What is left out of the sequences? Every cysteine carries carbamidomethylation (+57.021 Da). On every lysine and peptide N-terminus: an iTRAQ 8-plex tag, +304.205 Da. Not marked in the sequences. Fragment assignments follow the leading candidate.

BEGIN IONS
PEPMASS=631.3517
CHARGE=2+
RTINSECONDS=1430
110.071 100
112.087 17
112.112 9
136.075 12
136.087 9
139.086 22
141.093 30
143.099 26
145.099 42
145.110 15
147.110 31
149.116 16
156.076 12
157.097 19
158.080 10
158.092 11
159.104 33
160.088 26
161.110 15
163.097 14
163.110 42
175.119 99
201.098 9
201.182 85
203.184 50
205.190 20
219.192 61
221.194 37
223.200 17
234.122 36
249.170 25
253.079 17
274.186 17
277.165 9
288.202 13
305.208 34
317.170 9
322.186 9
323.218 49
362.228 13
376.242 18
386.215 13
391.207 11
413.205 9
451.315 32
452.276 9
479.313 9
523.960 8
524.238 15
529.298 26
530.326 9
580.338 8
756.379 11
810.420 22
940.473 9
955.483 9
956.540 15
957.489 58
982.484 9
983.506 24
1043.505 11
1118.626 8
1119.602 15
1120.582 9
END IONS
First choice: no peptide assigned

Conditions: This sample is of Penaeus vannamei origin. Experimental condition: material: hepatopancreas; treatment: white spot syndrome virus infection; time: 12 h post infection. Cleaved with trypsin. Mass spectrometer used: Q Exactive HF.